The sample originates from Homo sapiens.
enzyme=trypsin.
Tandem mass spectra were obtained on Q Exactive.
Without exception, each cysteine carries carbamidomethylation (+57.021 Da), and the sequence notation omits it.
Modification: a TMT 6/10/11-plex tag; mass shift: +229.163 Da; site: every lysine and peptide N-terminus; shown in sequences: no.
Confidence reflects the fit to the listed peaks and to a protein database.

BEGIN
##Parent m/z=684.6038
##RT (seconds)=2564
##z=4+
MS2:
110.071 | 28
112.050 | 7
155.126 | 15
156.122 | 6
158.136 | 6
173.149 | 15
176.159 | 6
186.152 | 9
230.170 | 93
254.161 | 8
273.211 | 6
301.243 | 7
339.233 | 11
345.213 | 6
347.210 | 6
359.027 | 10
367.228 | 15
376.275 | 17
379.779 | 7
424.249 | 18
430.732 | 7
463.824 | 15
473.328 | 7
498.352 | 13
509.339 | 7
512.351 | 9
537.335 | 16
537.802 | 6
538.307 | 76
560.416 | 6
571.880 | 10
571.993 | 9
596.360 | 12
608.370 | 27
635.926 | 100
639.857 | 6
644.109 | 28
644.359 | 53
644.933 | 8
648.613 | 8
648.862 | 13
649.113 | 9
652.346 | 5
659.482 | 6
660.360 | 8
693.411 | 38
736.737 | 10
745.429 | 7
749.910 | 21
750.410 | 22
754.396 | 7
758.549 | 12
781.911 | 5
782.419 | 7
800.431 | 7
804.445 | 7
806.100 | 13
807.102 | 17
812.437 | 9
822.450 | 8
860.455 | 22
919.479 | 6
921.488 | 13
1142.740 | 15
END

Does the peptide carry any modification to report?
Affirmative: oxidation on M8 and phosphorylation on S10.

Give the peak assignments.
y_1 +K (376.275), y_3 +GY (596.360), y_4 +P (693.411), y_4(2+) (347.210), y_5 +E (822.450), y_7(2+) +PR (538.307), y_9(2+) +KS[Phospho] (800.431), b_1 +H (367.228), b_2 +G (424.249), b_3 +L (537.335), b_4 +A (608.370), b_5 +H (745.429), b_6 +D (860.455), b_6(2+) (430.732), y_5-H2O (804.445), b_10-H3PO4(2+) (781.911), a_1 (339.233), a_3 (509.339), immonium H (110.071), whole tag (230.170), b_10-H3PO4(2+) iso1 (782.419)

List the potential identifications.
HGLAHDEM[Oxidation]KS[Phospho]PREPGYK
Estimated confidence: confident
Alternatives: -

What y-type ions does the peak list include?
y1, y3, y4, y5, y7 and y9.

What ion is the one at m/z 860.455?
m/z 860.455 = b_6; the first 6 residues (HGLAHD), charge 1+.